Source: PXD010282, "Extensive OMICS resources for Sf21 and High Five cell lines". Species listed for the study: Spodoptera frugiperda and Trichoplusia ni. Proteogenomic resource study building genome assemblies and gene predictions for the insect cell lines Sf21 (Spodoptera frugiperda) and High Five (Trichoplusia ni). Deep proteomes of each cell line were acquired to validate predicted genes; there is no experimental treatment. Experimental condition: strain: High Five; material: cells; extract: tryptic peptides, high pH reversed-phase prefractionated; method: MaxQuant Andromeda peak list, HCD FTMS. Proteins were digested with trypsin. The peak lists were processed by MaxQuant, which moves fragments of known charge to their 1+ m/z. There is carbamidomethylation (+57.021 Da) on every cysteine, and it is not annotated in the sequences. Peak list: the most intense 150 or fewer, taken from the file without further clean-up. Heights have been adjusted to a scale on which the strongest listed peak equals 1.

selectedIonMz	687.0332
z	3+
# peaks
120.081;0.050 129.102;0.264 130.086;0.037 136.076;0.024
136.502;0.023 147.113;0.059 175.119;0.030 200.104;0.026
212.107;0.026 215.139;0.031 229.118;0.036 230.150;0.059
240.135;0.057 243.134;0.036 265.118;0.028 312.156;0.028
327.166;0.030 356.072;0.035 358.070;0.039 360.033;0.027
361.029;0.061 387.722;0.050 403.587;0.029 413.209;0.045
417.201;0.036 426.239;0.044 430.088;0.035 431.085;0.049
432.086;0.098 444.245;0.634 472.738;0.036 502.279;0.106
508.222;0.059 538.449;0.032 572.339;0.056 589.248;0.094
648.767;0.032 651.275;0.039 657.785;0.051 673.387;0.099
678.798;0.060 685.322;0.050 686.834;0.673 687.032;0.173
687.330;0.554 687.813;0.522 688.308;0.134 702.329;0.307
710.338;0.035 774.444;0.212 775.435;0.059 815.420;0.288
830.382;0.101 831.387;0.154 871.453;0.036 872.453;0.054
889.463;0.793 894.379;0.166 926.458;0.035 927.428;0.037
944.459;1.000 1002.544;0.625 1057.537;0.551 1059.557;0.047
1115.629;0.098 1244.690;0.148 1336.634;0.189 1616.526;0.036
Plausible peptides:
* KESEDLLEILDTTKPAEK (prob. 0.99)
Modified residues: none; Chemical formula: C89H151N21O34; Error: +2.2 ppm; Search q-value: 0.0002; From protein: Oocyte zinc finger protein XlCOF8.4-like isoform X1 (LOC113505446, A0A7E5WUU0); Position in protein: 159-176; Species: Trichoplusia ni
Peak identities: y1-H2O+ (129.102); y1-NH3+ (130.086); y1+ (147.113); internal LE-CO (215.139); internal DL (229.118); a2+ (230.150); b2-H2O+ (240.135); internal LE (243.134); b3-H2O+ (327.166); y7++ (387.722); y4-H2O+ (426.239); y4+ (444.245); b8++ (472.738); y5+ (572.339); b5+ (589.248); y6+ (673.387); p+++ (687.032); b6+ (702.329); y7+ (774.444); b7+ (815.420); y8-H2O+ (871.453); y8+ (889.463); b8-H2O+ (926.458); b8-NH3+ (927.428); b8+ (944.459); y9+ (1002.544); b9+ (1057.537); y10+ (1115.629); y11+ (1244.690)